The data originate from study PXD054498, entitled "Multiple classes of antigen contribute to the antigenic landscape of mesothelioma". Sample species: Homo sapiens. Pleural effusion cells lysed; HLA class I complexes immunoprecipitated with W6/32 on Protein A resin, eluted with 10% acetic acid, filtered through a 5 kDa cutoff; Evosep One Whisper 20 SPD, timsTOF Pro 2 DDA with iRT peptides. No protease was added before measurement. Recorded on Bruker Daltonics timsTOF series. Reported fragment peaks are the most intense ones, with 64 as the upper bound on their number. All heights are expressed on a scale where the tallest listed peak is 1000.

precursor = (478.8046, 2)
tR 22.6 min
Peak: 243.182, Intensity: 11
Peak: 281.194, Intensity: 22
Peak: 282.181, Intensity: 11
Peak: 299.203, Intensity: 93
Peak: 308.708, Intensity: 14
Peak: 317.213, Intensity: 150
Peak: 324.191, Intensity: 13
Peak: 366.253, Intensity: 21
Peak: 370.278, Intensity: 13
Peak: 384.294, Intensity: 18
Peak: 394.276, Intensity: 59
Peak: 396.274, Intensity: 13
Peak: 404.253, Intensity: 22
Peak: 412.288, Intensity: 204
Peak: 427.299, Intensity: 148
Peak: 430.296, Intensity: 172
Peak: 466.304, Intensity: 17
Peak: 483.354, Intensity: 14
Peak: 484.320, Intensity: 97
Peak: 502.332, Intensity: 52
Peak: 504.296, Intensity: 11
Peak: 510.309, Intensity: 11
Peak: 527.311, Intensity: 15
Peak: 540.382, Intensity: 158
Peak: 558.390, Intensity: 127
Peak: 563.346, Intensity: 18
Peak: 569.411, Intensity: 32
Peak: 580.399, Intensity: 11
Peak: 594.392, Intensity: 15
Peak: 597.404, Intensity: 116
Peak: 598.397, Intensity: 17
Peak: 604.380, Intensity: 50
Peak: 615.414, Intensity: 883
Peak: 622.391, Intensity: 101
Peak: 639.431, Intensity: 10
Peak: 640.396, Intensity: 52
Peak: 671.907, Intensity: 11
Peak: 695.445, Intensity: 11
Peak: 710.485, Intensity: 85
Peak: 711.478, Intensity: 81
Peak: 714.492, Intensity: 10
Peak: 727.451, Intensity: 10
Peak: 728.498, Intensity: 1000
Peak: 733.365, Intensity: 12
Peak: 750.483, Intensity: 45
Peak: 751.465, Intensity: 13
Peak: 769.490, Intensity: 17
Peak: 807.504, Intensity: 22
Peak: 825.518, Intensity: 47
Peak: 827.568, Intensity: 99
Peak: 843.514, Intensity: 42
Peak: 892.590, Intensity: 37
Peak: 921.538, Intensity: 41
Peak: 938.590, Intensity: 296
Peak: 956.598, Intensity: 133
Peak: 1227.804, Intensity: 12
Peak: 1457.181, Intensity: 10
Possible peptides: {"EVIGKLKGL": 0.99}
Modifications: none
Calculated monoisotopic mass: 955.6066 Da
Explained intensity: 71%
Cleavages seen: 7 of 8
Protein match: Nesprin-2 (SYNE2, Q8WXH0)
Position in protein: 5339-5347
Organism: Homo sapiens
Precursor neutral mass: 955.595 Da
Residues whose order the peaks leave open: K7-G8
Peaks accounted for:
| m/z | ion |
|---|---|
| 317.21 | y3 |
| 430.30 | y4 |
| 558.39 | y5 |
| 615.41 | y6 |
| 728.50 | y7 |
| 827.57 | y8 |
| 527.31 | b5 |
| 640.40 | b6 |
| 825.52 | b8 |
| 299.20 | y3-H2O |
| 412.29 | y4-H2O |
| 598.40 | y6-NH3 |
| 711.48 | y7-NH3 |
| 324.19 | b3-H2O |
| 622.39 | b6-H2O |
| 750.48 | b7-H2O |
| 751.47 | b7-NH3 |
| 807.50 | b8-H2O |
| 404.25 | b8-H2O^2 |
| 956.60 | precursor |
| 370.28 | internal KLK |
| 427.30 | internal GKLK |